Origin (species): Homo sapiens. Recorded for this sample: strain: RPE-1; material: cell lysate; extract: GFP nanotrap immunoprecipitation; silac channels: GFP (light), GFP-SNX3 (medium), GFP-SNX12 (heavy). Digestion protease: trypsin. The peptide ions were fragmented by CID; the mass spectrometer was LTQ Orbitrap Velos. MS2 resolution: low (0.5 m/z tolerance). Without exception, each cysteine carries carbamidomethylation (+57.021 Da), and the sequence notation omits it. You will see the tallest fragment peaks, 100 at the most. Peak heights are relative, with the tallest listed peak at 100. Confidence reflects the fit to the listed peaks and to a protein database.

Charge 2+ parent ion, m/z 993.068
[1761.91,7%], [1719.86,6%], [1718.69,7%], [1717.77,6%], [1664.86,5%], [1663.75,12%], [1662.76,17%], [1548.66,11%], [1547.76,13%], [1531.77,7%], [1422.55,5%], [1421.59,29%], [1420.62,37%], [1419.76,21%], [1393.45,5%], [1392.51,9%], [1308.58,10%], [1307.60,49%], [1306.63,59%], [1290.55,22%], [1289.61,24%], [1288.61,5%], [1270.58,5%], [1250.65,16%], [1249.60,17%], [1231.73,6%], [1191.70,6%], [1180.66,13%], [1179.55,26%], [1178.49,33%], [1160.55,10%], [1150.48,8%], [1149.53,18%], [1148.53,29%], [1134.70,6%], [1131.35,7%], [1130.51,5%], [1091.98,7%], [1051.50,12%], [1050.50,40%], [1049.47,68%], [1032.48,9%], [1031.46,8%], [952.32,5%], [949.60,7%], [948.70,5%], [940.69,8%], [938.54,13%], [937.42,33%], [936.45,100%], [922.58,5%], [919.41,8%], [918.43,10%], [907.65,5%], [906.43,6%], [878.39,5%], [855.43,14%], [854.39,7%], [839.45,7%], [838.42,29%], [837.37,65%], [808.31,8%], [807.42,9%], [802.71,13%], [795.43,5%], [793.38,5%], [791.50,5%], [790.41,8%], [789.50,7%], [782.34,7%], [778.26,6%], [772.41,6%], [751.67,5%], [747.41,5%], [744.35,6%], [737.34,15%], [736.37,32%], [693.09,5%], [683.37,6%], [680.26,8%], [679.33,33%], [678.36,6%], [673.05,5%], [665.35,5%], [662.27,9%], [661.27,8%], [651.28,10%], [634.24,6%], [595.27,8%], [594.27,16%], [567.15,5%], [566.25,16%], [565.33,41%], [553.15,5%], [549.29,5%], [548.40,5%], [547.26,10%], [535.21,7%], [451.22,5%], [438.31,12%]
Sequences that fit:
1. SK(+8)VDQIQEIVTGNPTVIK(+8) - firm
PTMs: a heavy SILAC label on K2 and a heavy SILAC label on K18; Formula: C74[13C]12H149N19[15N]4O29; Calculated monoisotopic mass: 1984.1176 Da; Share of listed intensity explained: 70%; Bonds covered: 12 of 17; Organism: Homo sapiens; Order not fixed by the main ion series: E8-I9, G12-N13, P14-V16, I17-K18
Labelled peaks:
| m/z | ion |
|---|---|
| 565.33 | y5 |
| 736.37 | y7 |
| 837.37 | y8 |
| 936.45 | y9 |
| 1178.49 | y11 |
| 1306.63 | y12 |
| 1419.76 | y13 |
| 1547.76 | y14 |
| 1662.76 | y15 |
| 1761.91 | y16 |
| 949.60 | y17 2+ |
| 438.31 | b4 |
| 566.25 | b5 |
| 807.42 | b7 |
| 1148.53 | b10 |
| 1249.60 | b11 |
| 1420.62 | b13 |
| 1717.77 | b16 |
| 451.22 | y4-NH3 |
| 547.26 | y5-H2O |
| 1160.55 | y11-H2O |
| 940.69 | y17-H2O 2+ |
| 661.27 | b6-H2O |
| 790.41 | b7-NH3 |
| 1032.48 | b9-NH3 |
| 1130.51 | b10-H2O |
| 1231.73 | b11-H2O |
| 651.28 | a6 |
| 662.27 | b6-NH3 or y6-NH3 |
| 679.33 | y6 or b6 |
| 918.43 | b8-H2O or y9-H2O |
| 1049.47 | y10 or b9 |
| 1289.61 | b12-NH3 or y12-NH3 |
| 567.15 | b5 13C |
| 737.34 | y7 13C |
| 791.50 | b7-NH3 13C |
| 838.42 | y8 13C |
| 937.42 | y9 13C |
| 1149.53 | b10 13C |
| 1179.55 | y11 13C |
| 1250.65 | b11 13C |
| 1307.60 | y12 13C |
| 1421.59 | b13 13C |
| 1548.66 | y14 13C |
| 1663.75 | y15 13C |
| 1718.69 | b16 13C |